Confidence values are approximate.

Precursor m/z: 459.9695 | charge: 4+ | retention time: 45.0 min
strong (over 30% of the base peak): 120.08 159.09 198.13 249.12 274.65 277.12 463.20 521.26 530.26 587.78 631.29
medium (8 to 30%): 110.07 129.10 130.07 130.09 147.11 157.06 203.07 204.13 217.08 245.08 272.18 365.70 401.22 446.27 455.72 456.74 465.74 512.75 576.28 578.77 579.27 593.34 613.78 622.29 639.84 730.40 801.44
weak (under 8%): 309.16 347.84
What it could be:
  FEWLSDEEAHFNK[+57.0215]K (70%)
  something unlisted (30%)
Observed mass: 1835.849 Da
Ion assignments:
110.07,imm. H
120.08,imm. F
129.10,y1-H2O
130.09,y1-NH3
147.11,y1
159.09,imm. W
203.07,internal SD
217.08,internal DE-CO
245.08,internal DE
249.12,a2
277.12,b2
365.70,y5 2+
401.22,y6 2+
446.27,y3
455.72,p-NH3 4+
456.74,y7-H2O 2+
463.20,b3
465.74,y7 2+
521.26,y8-H2O 2+
530.26,y8 2+
576.28,b4
578.77,y9-H2O 2+
579.27,y9-H2O 2+ isotope
587.78,y9 2+
593.34,y4
622.29,y10-H2O 2+
631.29,y10 2+
730.40,y5
801.44,y6

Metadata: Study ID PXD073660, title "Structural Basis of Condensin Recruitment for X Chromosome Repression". Derived from Caenorhabditis elegans. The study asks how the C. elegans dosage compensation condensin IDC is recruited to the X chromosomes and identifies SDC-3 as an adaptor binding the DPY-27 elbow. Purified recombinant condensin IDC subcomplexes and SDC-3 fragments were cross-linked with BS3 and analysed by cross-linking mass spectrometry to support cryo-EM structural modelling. Sample conditions: treatment: BS3 cross-linking; dose: 0.5 mM BS3; extract: in-gel trypsin digest of cross-linked bands. The proteins underwent trypsin digestion. Run on Orbitrap Ascend.